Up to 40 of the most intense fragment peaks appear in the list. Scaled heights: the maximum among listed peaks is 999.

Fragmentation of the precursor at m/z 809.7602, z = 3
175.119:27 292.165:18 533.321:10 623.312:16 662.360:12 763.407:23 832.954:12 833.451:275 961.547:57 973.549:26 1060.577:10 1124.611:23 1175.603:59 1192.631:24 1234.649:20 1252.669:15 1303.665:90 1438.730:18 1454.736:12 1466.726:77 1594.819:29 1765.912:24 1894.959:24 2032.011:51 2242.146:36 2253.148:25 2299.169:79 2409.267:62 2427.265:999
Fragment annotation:
175.119  y1 +R
623.312  y5
833.451  y7 +PL
961.547  y8 +K
1124.611  y9 +Y
1252.669  y10 +Q
1454.736  y12 +SD
1765.912  y15 +TPI
1894.959  y16 +E
2032.011  y17 +H
2242.146  y19 +PL
2299.169  y20 +G
533.321  b5
662.360  b6 +E
763.407  b7 +T
973.549  b9 +PI
1060.577  b10 +S
1175.603  b11 +D
1303.665  b12 +Q
1466.726  b13 +Y
1594.819  b14 +K
2253.148  b20
1234.649  y10-H2O
1438.730  a13
2427.265  precursor
292.165  int. YK
Suggested sequence: KGPLHETPISDQYKPLGYLDR, almost certain, 99%
Modified residues: none | Elemental formula: C110H171N29O33 | Explained intensity: 95% | Observed mass: 2426.259 Da | Residues the ladder does not order: P3-L4, P8-I9, P15-L16, G17-D20

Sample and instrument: The sample under study is from Arabidopsis thaliana. Experimental condition: strain: Col-0; material: root; treatment: biotin 150 µM, 1 h; extract: streptavidin pull-down of biotinylated proteins. The enzyme used for digestion was trypsin. The instrument was Q Exactive HF. These are deconvoluted peaks, so an ion of higher charge, the precursor included, can appear at its 1+ m/z.